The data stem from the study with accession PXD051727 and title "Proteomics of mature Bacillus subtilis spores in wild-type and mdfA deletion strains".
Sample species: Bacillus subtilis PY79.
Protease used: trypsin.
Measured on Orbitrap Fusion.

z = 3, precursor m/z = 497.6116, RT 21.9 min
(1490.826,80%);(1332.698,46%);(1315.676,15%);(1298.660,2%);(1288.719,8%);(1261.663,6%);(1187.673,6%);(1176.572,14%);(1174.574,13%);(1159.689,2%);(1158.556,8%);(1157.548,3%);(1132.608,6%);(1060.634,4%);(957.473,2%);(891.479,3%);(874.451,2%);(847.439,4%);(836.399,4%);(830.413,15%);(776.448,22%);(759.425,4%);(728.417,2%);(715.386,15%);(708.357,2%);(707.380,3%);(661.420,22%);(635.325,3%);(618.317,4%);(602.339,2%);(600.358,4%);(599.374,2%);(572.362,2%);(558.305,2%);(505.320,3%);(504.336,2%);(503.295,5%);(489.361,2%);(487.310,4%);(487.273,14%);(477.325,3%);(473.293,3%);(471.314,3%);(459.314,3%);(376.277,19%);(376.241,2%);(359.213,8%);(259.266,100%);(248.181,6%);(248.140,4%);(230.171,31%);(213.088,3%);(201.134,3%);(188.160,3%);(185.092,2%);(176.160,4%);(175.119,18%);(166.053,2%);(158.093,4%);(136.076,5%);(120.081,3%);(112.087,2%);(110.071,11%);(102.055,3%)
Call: [TMT6plex]-EQLDDK[TMT6plex]ER
Posterior probability: 0.99
Chemical formula: C57[13C]8H109N15[15N]2O22 | Error: -0.8 ppm | Order not fixed by the main ion series: none
Annotation: [(175.119, "y1"), (661.420, "y3"), (776.448, "y4"), (891.479, "y5"), (1132.608, "y7"), (359.213, "b1"), (487.273, "b2"), (600.358, "b3"), (715.386, "b4"), (830.413, "b5"), (1187.673, "b6"), (158.093, "y1-NH3"), (759.425, "y4-NH3"), (874.451, "y5-NH3"), (558.305, "y7-NH3^2"), (572.362, "a3"), (1490.826, "parent"), (602.339, "int DK[TMT6plex]E"), (102.055, "Imm-E"), (112.087, "Imm-R-NH3"), (230.171, "intact tag")]